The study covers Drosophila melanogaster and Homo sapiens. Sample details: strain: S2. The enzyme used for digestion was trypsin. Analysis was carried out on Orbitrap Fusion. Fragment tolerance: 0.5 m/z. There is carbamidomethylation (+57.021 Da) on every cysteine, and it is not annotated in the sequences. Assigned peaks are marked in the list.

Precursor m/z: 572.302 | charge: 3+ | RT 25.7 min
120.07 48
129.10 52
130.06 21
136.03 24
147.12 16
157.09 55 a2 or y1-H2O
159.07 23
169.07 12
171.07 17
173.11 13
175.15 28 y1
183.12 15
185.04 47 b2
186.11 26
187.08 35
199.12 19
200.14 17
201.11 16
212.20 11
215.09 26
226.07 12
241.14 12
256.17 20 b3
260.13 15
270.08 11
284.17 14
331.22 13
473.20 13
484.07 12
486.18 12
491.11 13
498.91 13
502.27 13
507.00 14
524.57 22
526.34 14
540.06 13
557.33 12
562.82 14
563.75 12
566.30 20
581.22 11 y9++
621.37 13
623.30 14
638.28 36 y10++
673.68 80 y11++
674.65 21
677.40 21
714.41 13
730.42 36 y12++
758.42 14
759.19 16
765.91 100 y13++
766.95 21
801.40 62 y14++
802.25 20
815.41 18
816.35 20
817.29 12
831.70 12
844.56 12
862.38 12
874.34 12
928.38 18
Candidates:
* LAALANLMELNDRDR (confidence 0.99)
Mods: none
Explained intensity: 34%
From protein: LD29573p (Rexo5, Q9VRX7)
Protein positions: 20-34
Neutral mass: 1713.884 Da